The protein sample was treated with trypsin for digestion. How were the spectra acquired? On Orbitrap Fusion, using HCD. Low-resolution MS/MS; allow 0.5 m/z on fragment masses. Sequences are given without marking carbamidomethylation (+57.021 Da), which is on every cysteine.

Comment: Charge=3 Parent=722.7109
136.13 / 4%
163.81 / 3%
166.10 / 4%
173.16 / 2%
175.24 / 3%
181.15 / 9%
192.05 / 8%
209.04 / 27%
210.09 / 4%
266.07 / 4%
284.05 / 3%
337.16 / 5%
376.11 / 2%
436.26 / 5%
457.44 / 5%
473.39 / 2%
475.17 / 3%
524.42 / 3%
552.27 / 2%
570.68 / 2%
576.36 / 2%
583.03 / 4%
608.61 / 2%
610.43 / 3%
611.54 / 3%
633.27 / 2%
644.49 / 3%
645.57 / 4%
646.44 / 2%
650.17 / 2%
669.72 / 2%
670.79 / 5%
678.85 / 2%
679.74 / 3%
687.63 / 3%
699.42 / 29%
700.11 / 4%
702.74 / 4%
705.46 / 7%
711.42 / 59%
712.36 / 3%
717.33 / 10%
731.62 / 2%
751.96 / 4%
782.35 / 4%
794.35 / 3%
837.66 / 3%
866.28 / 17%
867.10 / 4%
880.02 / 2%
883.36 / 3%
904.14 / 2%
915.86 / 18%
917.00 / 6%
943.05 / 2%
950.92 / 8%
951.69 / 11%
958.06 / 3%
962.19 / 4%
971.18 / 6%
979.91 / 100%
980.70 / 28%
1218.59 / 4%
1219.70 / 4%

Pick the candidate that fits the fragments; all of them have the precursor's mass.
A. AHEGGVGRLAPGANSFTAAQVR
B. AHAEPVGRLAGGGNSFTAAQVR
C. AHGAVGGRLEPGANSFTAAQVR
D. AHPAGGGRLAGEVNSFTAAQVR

C, i.e. AHGAVGGRLEPGANSFTAAQVR.

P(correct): 0.99
Fragment ions: 175.24 (y1), 473.39 (y4), 1218.59 (y12), 837.66 (y16²⁺), 866.28 (y17²⁺), 915.86 (y18²⁺), 979.91 (y20²⁺), 699.42 (y21³⁺), 209.04 (b2), 266.07 (b3), 337.16 (b4), 436.26 (b5), 644.49 (b14²⁺), 192.05 (b2-NH3), 181.15 (a2)